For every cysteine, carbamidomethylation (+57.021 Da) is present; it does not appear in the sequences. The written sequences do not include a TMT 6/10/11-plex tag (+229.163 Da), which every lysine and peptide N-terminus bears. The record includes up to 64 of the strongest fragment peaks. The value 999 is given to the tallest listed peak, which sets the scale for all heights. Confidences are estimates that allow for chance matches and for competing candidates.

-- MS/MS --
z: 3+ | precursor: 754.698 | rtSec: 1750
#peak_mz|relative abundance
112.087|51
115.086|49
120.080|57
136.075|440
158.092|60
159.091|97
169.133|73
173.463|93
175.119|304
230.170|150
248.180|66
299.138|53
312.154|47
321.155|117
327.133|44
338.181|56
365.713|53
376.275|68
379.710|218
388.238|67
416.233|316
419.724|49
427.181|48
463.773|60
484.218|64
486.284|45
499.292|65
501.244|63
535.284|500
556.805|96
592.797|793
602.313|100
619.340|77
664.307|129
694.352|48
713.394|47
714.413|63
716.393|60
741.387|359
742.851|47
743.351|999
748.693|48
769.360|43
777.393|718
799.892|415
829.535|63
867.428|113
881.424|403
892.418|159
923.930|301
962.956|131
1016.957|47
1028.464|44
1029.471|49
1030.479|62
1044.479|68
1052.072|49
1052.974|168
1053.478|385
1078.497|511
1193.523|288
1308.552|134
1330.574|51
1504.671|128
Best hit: GEWRPVDDWDLYYYR
Estimated confidence: 0.99
Also possible: none close
Modified residues: only the fixed ones | Formula: C104[13C]4H145N24[15N]O29 | Backbone bonds with an ion: 12 of 14 | Protein match: DUF8035 domain-containing protein (CTHT_0014550, G0S1R6) | Residues: 492-506 | Taxon: Chaetomium thermophilum | Measured neutral mass: 2261.072 Da | Residues the ladder does not order: G1-E2, P5-V6
Annotated peaks:
| m/z | ion |
|---|---|
| 175.119 | y1 |
| 338.181 | y2 |
| 501.244 | y3 |
| 664.307 | y4 |
| 777.393 | y5 |
| 892.418 | y6 |
| 1078.497 | y7 |
| 1193.523 | y8 |
| 1308.552 | y9 |
| 1504.671 | y11 |
| 923.930 | y13²⁺ |
| 416.233 | b2 |
| 602.313 | b3 |
| 379.710 | b4²⁺ |
| 535.284 | b7²⁺ |
| 592.797 | b8²⁺ |
| 743.351 | b10²⁺ |
| 799.892 | b11²⁺ |
| 881.424 | b12²⁺ |
| 962.956 | b13²⁺ |
| 1044.479 | b14²⁺ |
| 158.092 | y1-NH3 |
| 321.155 | y2-NH3 |
| 484.218 | y3-NH3 |
| 741.387 | b4-NH3 |
| 419.724 | b5-NH3²⁺ |
| 388.238 | a2 |
| 748.693 | precursor-H2O³⁺ |
| 299.138 | int YY-CO |
| 312.154 | int PVD |
| 327.133 | int YY |
| 427.181 | int PVDD |
| 112.087 | R-NH3 immonium |
| 136.075 | Y immonium |
| 159.091 | W immonium |
| 230.170 | tag ion |

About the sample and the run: Sample source (organism): Thermochaetoides thermophila. The study asks how the thermophilic fungus Chaetomium thermophilum adapts to high temperature. Mycelia grown for 3 days at the minimum, optimum and maximum growth temperatures (30, 50 and 55 °C) were compared by TMT-labelled quantitative proteomics and HILIC-enriched N-glycoproteomics. Sample details: strain: CGMCC 3.17990; material: mycelium; medium: CCM medium; time: 3 days growth; temperature: 30, 50 and 55 °C mixed in one TMT set; fraction: 17. The digestion used trypsin. Precursors were fragmented using HCD; instrument: Q Exactive Plus.